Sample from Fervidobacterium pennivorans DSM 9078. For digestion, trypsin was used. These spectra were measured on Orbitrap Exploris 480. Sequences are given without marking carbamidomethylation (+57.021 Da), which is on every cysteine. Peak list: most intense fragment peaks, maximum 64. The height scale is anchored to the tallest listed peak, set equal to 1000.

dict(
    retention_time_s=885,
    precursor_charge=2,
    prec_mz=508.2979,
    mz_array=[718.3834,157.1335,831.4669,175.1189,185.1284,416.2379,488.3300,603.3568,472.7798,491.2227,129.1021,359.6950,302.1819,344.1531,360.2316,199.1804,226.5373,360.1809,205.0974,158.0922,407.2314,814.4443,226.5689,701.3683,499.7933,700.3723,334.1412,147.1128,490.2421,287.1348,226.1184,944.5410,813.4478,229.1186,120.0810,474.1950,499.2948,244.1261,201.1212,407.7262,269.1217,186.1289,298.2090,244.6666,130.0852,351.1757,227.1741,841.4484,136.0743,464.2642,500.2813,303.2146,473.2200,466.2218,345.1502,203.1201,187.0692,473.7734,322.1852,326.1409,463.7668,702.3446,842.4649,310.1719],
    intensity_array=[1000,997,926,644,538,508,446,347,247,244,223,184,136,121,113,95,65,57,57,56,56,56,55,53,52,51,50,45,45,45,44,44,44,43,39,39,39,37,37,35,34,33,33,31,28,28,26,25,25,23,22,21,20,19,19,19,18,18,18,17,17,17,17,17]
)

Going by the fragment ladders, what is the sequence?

For precursor m/z 508.2979 and charge 2+: neutral mass 1014.581 Da.

y ladder from the C-terminus, baseline water + proton = 19.018:
y1 175.1189: +156.1011 = R
y2 303.2146: +128.0957 = K
y3 360.2316: +57.0170 = G
y4 488.3300: +128.0984 = K
y5 603.3568: +115.0268 = D
y6 718.3834: +115.0266 = D
y7 831.4669: +113.0835 = L/I
From the end of the y ladder to the whole peptide (MH+): 184.12 = possibly A + L/I (order not shown)

Stepping through the b ions from the N-terminus, beginning from a proton (1.007):
b2 185.1284: +184.1211 = possibly A + L/I (order not shown)
b3 298.2090: +113.0806 = L/I

Sequence with mass gaps: [184.1211]LDDKGKR. Leu and Ile weigh the same, so both are written L.

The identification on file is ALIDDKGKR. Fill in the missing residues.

The gap of 184.1211 is AL, calculated 184.121.
Total: 1014.582 Da calculated, 1014.581 Da from the precursor.

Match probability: 99%
Peak labels: 157.1335 -> a2 | 158.0922 -> y1-NH3 | 175.1189 -> y1 | 185.1284 -> b2 | 199.1804 -> internal-LI-CO | 201.1212 -> internal-ID-CO | 227.1741 -> internal-LI | 229.1186 -> internal-ID | 244.6666 -> y4^2 | 298.2090 -> b3 | 302.1819 -> y5^2 | 303.2146 -> y2 | 359.6950 -> y6^2 | 360.2316 -> y3 | 407.2314 -> y7-H2O^2 | 407.7262 -> y7-NH3^2 | 416.2379 -> y7^2 | 464.2642 -> y8-NH3^2 | 472.7798 -> y8^2 | 488.3300 -> y4 | 499.2948 -> precursor-H2O^2 | 603.3568 -> y5 | 700.3723 -> y6-H2O | 718.3834 -> y6 | 814.4443 -> y7-NH3 | 831.4669 -> y7